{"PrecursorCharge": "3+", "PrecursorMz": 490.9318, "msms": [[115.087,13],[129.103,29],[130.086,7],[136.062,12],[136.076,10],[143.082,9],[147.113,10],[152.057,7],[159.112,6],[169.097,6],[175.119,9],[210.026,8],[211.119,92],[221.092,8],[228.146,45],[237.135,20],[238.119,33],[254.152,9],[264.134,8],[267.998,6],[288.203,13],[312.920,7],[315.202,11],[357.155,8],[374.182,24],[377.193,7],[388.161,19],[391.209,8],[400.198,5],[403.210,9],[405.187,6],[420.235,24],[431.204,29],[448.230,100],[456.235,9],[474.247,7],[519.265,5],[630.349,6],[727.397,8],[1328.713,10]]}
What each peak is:
- 147.113: y1
- 630.349: y5
- 727.397: y6
- 1328.713: y12
- 143.082: b2
- 129.103: y1-H2O
- 130.086: y1-NH3
- 115.087: a2
Interpretation: AAGSLKSEPPEKEK - 90%
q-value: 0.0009
Protein's organism: Saccharomyces cerevisiae
Measured neutral mass: 1469.774 Da
Residues the ladder does not order: G3-E8, P10-E13

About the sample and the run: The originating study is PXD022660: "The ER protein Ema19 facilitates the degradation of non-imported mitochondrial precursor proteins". Organisms in this study: Chlamydomonas reinhardtii and Saccharomyces cerevisiae. The sample: material: cell lysate; medium: full medium with 2% glucose; extract: GFP-Trap co-immunoprecipitation, on-bead tryptic digest. Protease for the digest: trypsin. The instrument was Q Exactive HF. The software merged each recognised isotope cluster into one peak at charge 1.